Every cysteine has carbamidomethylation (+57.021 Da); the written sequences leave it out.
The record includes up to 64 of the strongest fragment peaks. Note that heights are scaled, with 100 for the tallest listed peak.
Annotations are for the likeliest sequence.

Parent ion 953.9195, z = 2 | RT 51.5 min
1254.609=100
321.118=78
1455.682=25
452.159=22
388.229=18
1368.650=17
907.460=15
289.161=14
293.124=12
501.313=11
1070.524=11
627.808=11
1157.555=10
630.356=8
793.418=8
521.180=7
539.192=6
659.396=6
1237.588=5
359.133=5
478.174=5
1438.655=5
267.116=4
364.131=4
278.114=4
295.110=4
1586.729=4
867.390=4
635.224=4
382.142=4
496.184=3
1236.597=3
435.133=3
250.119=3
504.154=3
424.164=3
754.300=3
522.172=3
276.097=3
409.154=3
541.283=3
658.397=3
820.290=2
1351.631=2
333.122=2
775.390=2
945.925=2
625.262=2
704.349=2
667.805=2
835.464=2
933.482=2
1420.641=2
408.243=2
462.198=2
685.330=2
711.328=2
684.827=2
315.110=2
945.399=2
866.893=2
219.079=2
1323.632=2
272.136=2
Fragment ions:
219.08  int. MS
250.12  int. YN-CO
267.12  int. YM-CO
272.14  y2-NH3
278.11  int. YN
289.16  y2
293.12  a2
295.11  int. YM
315.11  int. MSN-H2O
321.12  b2
333.12  int. MSN
364.13  int. YMS-H2O
382.14  int. YMS
388.23  y3
424.16  a3
435.13  b3-NH3
452.16  b3
462.20  int. NPSY
496.18  int. YMSN
501.31  y4
521.18  b4-H2O
539.19  b4
625.26  int. PSYNY
627.81  y10++
630.36  y5
635.22  b5-H2O
684.83  y11++
685.33  y11++ M+1
754.30  int. PSYNYE
793.42  y6
820.29  b7-NH3
907.46  y7
945.40  precursor-NH3++
1070.52  y8
1157.56  y9
1236.60  y10-H2O
1237.59  y10-NH3
1254.61  y10
1351.63  y11-NH3
1368.65  y11
1438.66  y12-NH3
1455.68  y12
1586.73  y13
Proposed peptide: (carb)-NYMSNPSYNYEIVNR
Est. probability: 0.99
Modifications: carbamylation on the N-terminus
Mass error: -3.7 ppm
Bond coverage: 12 of 14
From protein: Cytoplasmic dynein 1 heavy chain 1 (DYNC1H1, Q14204)
Position in protein: 3370-3384
Protein's organism: Homo sapiens

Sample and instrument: Sampled organism(s): Homo sapiens. Conditions of this sample: strain: BT-474; material: cultured breast cancer cells; extract: full proteome, hydrophilic strong anion exchange fractionation; fraction: 15. Proteins were proteolysed with trypsin. How were the ions fragmented? By HCD.